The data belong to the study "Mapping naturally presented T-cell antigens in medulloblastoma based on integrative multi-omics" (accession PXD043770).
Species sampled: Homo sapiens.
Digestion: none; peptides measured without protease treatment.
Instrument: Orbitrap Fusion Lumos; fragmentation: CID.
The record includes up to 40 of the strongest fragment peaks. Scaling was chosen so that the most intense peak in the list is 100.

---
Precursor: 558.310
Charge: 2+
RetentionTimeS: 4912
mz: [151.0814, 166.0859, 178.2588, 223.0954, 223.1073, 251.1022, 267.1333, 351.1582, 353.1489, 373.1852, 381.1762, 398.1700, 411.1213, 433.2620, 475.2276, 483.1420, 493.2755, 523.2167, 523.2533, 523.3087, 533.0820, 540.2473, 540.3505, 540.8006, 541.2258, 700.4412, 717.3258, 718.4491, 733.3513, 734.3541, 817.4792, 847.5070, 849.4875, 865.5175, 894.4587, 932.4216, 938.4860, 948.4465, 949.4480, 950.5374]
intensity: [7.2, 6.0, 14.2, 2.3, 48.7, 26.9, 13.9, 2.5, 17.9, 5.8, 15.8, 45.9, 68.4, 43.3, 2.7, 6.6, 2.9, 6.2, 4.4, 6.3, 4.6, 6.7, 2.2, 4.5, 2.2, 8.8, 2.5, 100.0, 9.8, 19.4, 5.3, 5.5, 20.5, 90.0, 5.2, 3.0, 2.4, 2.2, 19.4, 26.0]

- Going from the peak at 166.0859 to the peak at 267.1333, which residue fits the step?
  A residue mass of 101.0477, that of threonine (T), matches the observed gap of 101.0474.

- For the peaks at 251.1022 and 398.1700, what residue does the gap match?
  The gap comes to 147.0678. The residue that fits is phenylalanine (F), residue mass 147.0684.

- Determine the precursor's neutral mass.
  Using (m/z − 1.00728) × 2, the mass is 1114.605 Da.

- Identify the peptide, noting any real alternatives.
  * SYFPKILTF | almost certain

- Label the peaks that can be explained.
  y1	166.0859
a2	223.1073
b2	251.1022
y2	267.1333
b3	398.1700
y7^2+	433.2620
y6-H2O	700.4412
y6	718.4491
y7-H2O	847.5070
b7	849.4875
y7	865.5175
b8	950.5374

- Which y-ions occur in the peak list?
  y1, y2, y6 and y7.

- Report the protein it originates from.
  Metal cation symporter ZIP8 (SLC39A8, Q9C0K1), residues 156 to 164.

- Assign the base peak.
  At m/z 718.4491 the ion is y6, which denotes the last 6 residues (PKILTF), charge 1+.